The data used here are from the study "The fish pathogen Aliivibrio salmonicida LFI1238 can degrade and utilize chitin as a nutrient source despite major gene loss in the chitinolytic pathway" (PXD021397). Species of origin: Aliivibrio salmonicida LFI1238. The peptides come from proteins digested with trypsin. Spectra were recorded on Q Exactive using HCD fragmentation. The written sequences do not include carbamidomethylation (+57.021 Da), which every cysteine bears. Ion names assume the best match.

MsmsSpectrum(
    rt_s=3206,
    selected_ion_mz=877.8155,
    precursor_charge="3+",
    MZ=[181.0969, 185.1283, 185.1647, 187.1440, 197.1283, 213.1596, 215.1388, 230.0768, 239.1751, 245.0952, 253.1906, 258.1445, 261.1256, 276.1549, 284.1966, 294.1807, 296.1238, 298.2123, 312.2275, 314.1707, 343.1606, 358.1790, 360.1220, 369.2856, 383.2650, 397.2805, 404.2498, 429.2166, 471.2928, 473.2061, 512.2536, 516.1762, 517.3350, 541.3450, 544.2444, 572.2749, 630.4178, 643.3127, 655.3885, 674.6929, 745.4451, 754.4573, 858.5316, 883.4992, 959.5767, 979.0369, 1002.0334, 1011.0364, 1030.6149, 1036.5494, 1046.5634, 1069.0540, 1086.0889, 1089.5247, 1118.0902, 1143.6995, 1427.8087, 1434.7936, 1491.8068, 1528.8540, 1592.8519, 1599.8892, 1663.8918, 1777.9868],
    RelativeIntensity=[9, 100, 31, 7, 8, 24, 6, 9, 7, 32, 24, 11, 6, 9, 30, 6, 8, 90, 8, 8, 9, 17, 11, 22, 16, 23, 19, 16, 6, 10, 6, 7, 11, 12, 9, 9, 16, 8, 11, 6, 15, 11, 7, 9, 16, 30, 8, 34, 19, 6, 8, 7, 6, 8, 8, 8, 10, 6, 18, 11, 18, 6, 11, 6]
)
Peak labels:
ion	m/z
y2 +EK	276.1549
y3 +K	404.2498
y4 +L	517.3350
y5 +L	630.4178
y6 +D	745.4451
y7 +L	858.5316
y8 +T	959.5767
y9 +A	1030.6149
y10 +I	1143.6995
y13 +GSM(+15.99)	1434.7936
y14 +G	1491.8068
y15 +T	1592.8519
y16 +A	1663.8918
y19 2+ +PM(+15.99)L	1011.0364
y21 2+ +VD	1118.0902
b2 +IA	185.1283
b3 +L	298.2123
b4 +V	397.2805
y2-H2O	258.1445
y14-CH4SO	1427.8087
y15-CH4SO	1528.8540
y16-CH4SO	1599.8892
y19-CH4SO 2+	979.0369
y19-H2O 2+	1002.0334
y21-CH4SO 2+	1086.0889
a4	369.2856
internal LV-CO	185.1647
internal TL-CO	187.1440
internal TL-H2O	197.1283
internal LV	213.1596
internal TL	215.1388
internal PM(+15.99)	245.0952
internal M(+15.99)L	261.1256
internal ALV	284.1966
internal LVV	312.2275
internal VVD	314.1707
internal PM(+15.99)L	358.1790
internal DPM(+15.99)	360.1220
internal ALVV	383.2650
internal PM(+15.99)LA	429.2166
internal DPM(+15.99)L	473.2061
Likeliest peptide: IALVVDPM(+15.99)LATGGSM(+15.99)IATLDLLKEK
Est. probability: 99%
Elemental formula: C116H203N27O37S2; Theoretical neutral mass: 2630.4275 Da; Cleavages seen: 17 of 24; Taxon: Aliivibrio salmonicida